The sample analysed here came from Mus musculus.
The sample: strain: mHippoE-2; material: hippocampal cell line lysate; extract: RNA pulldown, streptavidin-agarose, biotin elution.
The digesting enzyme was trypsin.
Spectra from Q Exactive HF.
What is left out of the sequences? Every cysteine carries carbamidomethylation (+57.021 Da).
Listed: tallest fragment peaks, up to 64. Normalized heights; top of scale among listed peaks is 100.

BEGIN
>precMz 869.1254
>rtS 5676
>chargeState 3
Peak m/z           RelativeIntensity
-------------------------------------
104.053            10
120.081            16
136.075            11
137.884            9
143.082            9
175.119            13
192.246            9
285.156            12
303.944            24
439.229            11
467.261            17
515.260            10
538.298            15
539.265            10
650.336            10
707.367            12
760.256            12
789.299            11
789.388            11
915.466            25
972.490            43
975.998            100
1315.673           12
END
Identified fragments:
175.119: y1
515.260: y5
915.466: y9
972.490: y10
1315.673: y13
975.998: y20^2
143.082: b2
285.156: b4
439.229: b6-H2O
538.298: b7-H2O
539.265: PPMVGG internal
104.053: imm. M
120.081: imm. F
Peptide: AAAAATVVPPMVGGPPFVGPVGFGPADR
ID confidence: 90%
Not ruled out: nothing close
Mods: none; Elemental formula: C120H185N31O32S; Precursor error: +0.8 ppm; Share of listed intensity explained: 69%; Bond coverage: 8 of 27; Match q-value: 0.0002